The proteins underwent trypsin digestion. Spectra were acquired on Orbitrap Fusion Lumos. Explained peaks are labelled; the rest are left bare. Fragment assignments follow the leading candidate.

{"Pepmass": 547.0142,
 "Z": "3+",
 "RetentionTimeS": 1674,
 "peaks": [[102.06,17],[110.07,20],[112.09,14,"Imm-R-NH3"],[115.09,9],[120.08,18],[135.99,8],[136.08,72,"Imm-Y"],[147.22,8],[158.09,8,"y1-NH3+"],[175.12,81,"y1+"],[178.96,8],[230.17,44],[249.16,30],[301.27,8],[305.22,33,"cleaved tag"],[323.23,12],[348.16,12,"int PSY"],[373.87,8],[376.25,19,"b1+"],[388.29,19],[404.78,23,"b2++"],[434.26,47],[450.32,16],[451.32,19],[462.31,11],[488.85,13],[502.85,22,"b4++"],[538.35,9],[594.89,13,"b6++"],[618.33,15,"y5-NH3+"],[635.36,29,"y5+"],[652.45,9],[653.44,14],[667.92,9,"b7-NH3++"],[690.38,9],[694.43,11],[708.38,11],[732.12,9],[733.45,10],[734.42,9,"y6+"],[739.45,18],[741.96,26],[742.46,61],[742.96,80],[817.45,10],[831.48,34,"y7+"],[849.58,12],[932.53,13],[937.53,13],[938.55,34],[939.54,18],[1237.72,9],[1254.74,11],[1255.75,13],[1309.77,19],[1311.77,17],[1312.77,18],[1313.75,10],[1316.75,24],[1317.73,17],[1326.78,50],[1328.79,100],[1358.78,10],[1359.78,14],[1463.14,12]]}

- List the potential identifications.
  (+304.21)-AK(+304.21)PVPSYIR
Estimated confidence: 0.99

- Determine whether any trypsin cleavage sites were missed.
  Missed cleavages: none.

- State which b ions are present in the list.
  b1, b2, b4 and b6.